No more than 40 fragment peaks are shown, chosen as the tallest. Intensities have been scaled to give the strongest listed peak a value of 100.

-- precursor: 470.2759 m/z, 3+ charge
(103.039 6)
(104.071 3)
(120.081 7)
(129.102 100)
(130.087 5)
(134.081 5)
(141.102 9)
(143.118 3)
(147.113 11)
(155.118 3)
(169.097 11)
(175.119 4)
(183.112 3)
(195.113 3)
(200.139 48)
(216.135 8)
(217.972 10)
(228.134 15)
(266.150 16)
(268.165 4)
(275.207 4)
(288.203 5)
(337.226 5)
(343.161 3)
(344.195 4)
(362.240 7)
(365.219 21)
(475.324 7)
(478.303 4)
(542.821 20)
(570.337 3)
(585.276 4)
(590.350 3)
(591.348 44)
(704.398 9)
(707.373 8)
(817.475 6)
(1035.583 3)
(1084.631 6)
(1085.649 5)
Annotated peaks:
147.113 y1 +K
275.207 y2 +K
362.240 y3 +S
475.324 y4 +I
590.350 y5 +D
704.398 y6 +N
817.475 y7 +L
1084.631 y10 +PAV
542.821 y10^2
591.348 y11^2 +P
228.134 b2 +[Carbamidomethyl]-VA
130.087 y1-NH3
129.102 a1
200.139 a2
141.102 int. AP-CO
169.097 int. AP
195.113 int. PP
216.135 int. SK
266.150 int. APP
268.165 int. PAV
343.161 int. LND
365.219 int. PPAV
478.303 int. PPAVL
Candidate: [Carbamidomethyl]-VAPPAVLNDISKK, probability 65%
Precursor neutral mass: 1407.806 Da

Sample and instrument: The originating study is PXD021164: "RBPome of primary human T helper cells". The sample comes from Homo sapiens. The study maps RNA-binding proteins (the RBPome) of primary T helper cells by UV crosslinking followed by oligo-dT RNA interactome capture and orthogonal organic phase separation. This human RNA interactome capture subset compares UV-crosslinked with non-crosslinked CD4+ T cell blasts cultured under TH0 conditions from separate donors, plus one induced regulatory T cell sample. Experimental condition: material: CD4+ T helper cells (TH0 culture); treatment: UV crosslinking; extract: oligo-dT RNA interactome capture eluate, RNase treated. Protein digestion was performed with trypsin. Instrument: Q Exactive HF; fragmentation: HCD.